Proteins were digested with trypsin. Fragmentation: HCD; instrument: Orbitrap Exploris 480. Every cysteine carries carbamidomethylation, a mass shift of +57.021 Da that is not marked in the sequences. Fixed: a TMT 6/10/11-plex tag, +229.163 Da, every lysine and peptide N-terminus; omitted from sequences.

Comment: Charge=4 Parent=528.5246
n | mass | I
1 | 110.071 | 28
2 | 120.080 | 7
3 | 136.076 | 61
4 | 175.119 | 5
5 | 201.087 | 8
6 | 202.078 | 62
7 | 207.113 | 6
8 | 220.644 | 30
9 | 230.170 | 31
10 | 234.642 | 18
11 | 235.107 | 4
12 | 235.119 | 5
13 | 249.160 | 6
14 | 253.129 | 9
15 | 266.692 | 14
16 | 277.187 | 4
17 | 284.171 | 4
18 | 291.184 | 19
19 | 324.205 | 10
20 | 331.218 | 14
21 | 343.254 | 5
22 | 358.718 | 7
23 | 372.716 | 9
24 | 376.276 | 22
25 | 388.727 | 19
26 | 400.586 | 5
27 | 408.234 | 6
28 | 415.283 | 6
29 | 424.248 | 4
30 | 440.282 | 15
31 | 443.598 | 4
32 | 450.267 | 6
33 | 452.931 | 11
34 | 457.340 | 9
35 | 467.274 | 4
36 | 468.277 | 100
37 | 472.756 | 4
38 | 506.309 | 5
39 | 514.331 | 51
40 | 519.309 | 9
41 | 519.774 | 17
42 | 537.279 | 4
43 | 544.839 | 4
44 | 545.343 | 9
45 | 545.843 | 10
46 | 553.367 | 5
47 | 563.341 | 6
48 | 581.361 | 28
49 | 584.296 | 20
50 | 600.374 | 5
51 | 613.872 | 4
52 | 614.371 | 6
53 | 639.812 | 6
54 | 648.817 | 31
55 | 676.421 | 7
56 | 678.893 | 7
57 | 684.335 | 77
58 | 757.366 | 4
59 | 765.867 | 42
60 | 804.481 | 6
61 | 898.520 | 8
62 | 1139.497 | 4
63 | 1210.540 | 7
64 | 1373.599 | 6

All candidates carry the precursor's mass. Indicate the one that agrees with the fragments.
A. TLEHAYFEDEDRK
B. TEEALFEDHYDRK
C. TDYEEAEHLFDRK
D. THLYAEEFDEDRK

Answer D: THLYAEEFDEDRK. Series b and y, matched ions: 7 for A, 4 for B, 4 for C and 18 for D.

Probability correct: 0.99
Annotated peaks: imm(H) (110.071), imm(F) (120.080), imm(Y) (136.076), internal-AE (201.087), internal-YA-CO (207.113), intact tag (230.170), b2²⁺ (234.642), internal-YA (235.107), y2²⁺ (266.692), b3²⁺ (291.184), y3²⁺ (324.205), b1 (331.218), b4²⁺ (372.716), y1 (376.276), y4²⁺ (388.727), b5²⁺ (408.234), a2 (440.282), b2-H2O (450.267), b2 (468.277), b6²⁺ (472.756), y6²⁺ (519.774), b7²⁺ (537.279), a3 (553.367), b3 (581.361), y7²⁺ (584.296), y8-H2O²⁺ (639.812), y8²⁺ (648.817), y9²⁺ (684.335), y10²⁺ (765.867)